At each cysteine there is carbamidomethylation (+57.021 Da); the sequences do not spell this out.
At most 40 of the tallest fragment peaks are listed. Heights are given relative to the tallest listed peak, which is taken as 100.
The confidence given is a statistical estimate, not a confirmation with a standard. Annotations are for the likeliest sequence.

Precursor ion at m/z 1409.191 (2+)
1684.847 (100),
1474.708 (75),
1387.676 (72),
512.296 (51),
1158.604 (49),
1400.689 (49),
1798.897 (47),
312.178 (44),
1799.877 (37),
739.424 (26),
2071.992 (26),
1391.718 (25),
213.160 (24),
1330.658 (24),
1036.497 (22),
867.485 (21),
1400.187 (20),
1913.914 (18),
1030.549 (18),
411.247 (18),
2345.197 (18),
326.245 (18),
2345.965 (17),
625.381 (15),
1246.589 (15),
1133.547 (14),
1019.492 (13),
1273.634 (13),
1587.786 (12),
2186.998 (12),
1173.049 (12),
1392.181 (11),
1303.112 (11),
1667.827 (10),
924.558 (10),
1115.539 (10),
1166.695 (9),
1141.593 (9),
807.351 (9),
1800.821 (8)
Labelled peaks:
  312.178 y2 +HR
  411.247 y3 +V
  512.296 y4 +T
  625.381 y5 +I
  739.424 y6 +N
  867.485 y7 +Q
  1030.549 y8 +Y
  1158.604 y9 +Q
  1273.634 y10 +D
  1330.658 y11 +G
  1387.676 y12 +G
  1474.708 y13 +S
  1587.786 y14 +L
  1684.847 y15 +P
  1798.897 y16 +N
  1913.914 y17 +D
  2071.992 y19 +GT
  1036.497 y19 2+
  2186.998 y20 +D
  1173.049 y22 2+ +GT
  1246.589 y23 2+ +F
  1303.112 y24 2+ +L
  213.160 b2 +LV
  326.245 b3 +L
  1133.547 b11
  1141.593 y9-NH3
  1667.827 y15-NH3
  1115.539 b11-H2O
  1400.187 precursor-H2O 2+
  1400.689 precursor-NH3 2+
Possible identities:
* LVLFGTDGTDNPLSGGDQYQNITVHR [0.99]
Calculated monoisotopic mass: 2816.3729 Da | Matched intensity: 84% | Bond coverage: 21 of 25 | Protein match: X-ray repair cross-complementing protein 5 (XRCC5, P13010) | Measured neutral mass: 2816.367 Da | Cleavage: one end was not made by the enzyme | Residues the ladder does not order: L1-V2, G5-T6, G8-T9, H25-R26

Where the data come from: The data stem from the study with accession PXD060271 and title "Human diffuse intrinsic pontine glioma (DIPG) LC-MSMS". The sample analysed here came from Homo sapiens. The sample: material: cells; extract: anti-Flag immunoprecipitation. enzyme=trypsin. Instrument = Q Exactive HF; fragmentation = HCD.